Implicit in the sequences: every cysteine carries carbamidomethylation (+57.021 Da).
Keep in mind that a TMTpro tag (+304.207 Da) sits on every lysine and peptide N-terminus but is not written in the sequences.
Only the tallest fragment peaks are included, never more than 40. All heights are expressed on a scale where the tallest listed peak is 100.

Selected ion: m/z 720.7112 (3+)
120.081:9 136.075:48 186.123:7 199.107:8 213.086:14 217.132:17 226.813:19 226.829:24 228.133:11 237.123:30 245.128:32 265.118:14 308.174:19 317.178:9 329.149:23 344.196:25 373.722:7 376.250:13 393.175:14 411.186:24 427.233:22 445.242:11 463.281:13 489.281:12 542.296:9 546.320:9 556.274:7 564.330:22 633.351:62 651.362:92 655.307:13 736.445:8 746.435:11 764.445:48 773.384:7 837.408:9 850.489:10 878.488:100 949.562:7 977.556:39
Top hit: ASTSINVPDPTPFVTYF
Match confidence: 99%
PTMs: only the fixed ones; Elemental formula: C95[13C]7H151N19[15N]2O30; Theoretical neutral mass: 2159.1111 Da; Mass error: +0.3 ppm; Intensity explained: 83%; Bond coverage: 9 of 16; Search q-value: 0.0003; Measured neutral mass: 2159.112 Da; Stretches of unproven order: P8-T11, P12-T15, Y16-F17
Peak labels:
120.081 9 imm F
136.075 48 imm Y
186.123 7 ?
199.107 8 int. PT
213.086 14 int. PD
217.132 17 int. PF-28
226.813 19 ?
226.829 24 ?
228.133 11 int. IN
237.123 30 int. TY-28
245.128 32 int. PF
265.118 14 int. TY
308.174 19 ?
317.178 9 ?
329.149 23 y_2
344.196 25 int. PFV
373.722 7 ?
376.250 13 b_1
393.175 14 ?
411.186 24 int. PDPT
427.233 22 ?
445.242 11 int. TPFV
463.281 13 b_2
489.281 12 ?
542.296 9 int. PTPFV
546.320 9 b_3-18
556.274 7 ?
564.330 22 b_3
633.351 62 b_4-18
651.362 92 b_4
655.307 13 int. PDPTPF
736.445 8 a_5
746.435 11 b_5-18
764.445 48 b_5
773.384 7 y_6
837.408 9 ?
850.489 10 a_6
878.488 100 b_6
949.562 7 a_7
977.556 39 b_7

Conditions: Protein cleavage by trypsin. Measured on Orbitrap Fusion Lumos.